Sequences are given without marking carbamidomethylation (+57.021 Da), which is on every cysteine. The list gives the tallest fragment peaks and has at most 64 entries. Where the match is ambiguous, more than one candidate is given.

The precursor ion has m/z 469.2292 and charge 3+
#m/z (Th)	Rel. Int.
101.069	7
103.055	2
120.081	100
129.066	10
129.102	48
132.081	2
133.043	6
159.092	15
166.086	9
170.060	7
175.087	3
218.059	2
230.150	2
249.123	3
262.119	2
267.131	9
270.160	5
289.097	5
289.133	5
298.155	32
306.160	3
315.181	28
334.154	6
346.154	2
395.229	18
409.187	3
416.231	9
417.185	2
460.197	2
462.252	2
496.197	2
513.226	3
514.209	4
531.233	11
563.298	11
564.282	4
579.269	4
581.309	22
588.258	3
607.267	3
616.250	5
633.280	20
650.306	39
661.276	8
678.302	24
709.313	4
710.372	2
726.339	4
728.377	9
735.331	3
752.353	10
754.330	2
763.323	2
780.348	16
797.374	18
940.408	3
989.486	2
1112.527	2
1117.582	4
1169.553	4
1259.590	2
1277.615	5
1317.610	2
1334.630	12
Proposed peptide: AGCKNFFWKTF
Match confidence: secure
Not ruled out: none found
Calculated mass: 1404.6649 Da
Source protein: Somatostatin (Sst, P60041)
Protein positions: 103-113
Organism: Mus musculus
Precursor neutral mass: 1404.666 Da
Order not shown by the fragments: none
Annotation: 120.08 imm(F), 650.31 a6, 315.18 WK internal, 678.30 b6, 581.31 y4, 395.23 y3, 159.09 imm(W), 1334.63 y10, 531.23 b5, 563.30 y4-H2O, 129.07 b2, 267.13 y2, 728.38 y5, 166.09 y1, 416.23 WKT internal, 661.28 b6-NH3, 101.07 a2, 334.15 FW internal, 133.04 imm(C(cam)), 1277.62 y9, 289.10 b3, 289.13 CK internal, 514.21 b5-NH3, 564.28 y4-NH3, 1117.58 y8, 409.19 NFF internal, 306.16 FW-CO internal, 513.23 b5-H2O, 249.12 y2-H2O, 230.15 KT internal, 710.37 y5-H2O, 1317.61 y10-NH3, 346.15 GCK internal, 460.20 GCKN internal, 218.06 GC internal, 262.12 NF internal, 989.49 y7, 462.25 FWK internal

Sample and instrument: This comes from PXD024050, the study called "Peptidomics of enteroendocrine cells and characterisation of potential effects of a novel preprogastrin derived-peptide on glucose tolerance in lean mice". The analysed material came from Mus musculus. Enzyme field: none; sample not digested. The instrument was Q Exactive.